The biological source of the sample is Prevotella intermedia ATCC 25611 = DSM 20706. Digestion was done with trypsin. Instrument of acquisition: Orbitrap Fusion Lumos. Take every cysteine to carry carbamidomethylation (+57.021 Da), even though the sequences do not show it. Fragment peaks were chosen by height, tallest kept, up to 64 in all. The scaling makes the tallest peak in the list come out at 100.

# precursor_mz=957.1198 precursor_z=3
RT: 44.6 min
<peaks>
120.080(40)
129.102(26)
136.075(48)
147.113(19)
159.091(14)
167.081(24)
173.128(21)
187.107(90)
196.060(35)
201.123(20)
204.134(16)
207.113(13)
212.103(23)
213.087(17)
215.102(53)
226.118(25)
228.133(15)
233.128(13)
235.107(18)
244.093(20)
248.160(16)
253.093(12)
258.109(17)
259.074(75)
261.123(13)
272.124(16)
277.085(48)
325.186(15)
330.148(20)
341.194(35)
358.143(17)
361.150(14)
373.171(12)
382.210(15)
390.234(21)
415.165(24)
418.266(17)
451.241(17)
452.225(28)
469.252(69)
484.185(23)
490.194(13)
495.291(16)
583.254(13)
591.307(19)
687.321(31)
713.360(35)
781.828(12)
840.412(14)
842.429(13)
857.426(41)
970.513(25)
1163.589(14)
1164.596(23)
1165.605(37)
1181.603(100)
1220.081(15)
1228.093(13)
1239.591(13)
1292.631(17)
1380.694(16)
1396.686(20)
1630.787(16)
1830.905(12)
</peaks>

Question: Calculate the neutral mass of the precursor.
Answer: 2868.338 Da, from (m/z − 1.00728) × 3.

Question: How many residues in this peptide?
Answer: Residue count: 25.

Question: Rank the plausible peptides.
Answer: EM[Oxidation]VGSVEQYSLSFSQPNLGIW[Dioxidation]QHGK (0.90)

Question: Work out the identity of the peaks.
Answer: 147.113 -> y1; 204.134 -> y2; 341.194 -> y3; 469.252 -> y4; 687.321 -> y5; 857.426 -> y7; 970.513 -> y8; 1181.603 -> y10; 591.307 -> y10^2; 1396.686 -> y12; 1630.787 -> y14; 1830.905 -> y16; 277.085 -> b2; 129.102 -> y1-H2O; 187.107 -> y2-NH3; 451.241 -> y4-H2O; 452.225 -> y4-NH3; 1292.631 -> y11-NH3; 213.087 -> b2-CH4SO; 259.074 -> b2-H2O; 358.143 -> b3-H2O; 415.165 -> b4-H2O; 173.128 -> int SL-CO; 201.123 -> int SL; 207.113 -> int SF-CO; 212.103 -> int PN; 226.118 -> int QP; 228.133 -> int NL; 235.107 -> int SF; 258.109 -> int EQ; 325.186 -> int PNL; 373.171 -> int GSVE; 382.210 -> int PNLG; 495.291 -> int PNLGI; 713.360 -> int PNLGIW[Dioxidation]; 120.080 -> Imm-F; 136.075 -> Imm-Y; 159.091 -> Imm-W

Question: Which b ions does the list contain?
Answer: b2.

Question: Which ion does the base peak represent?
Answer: At m/z 1181.603 the ion is y10, which denotes the last 10 residues (PNLGIWQHGK), charge 1+.

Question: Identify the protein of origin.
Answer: BACON domain-containing protein (PIOMA14_I_1839, A0A0S3ULN6), residues 422 to 446; the same sequence is also encoded elsewhere (other genes: 11).

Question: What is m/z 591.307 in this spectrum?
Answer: You are looking at y10^2 at m/z 591.307, which corresponds to the last 10 residues (PNLGIWQHGK), charge 2+.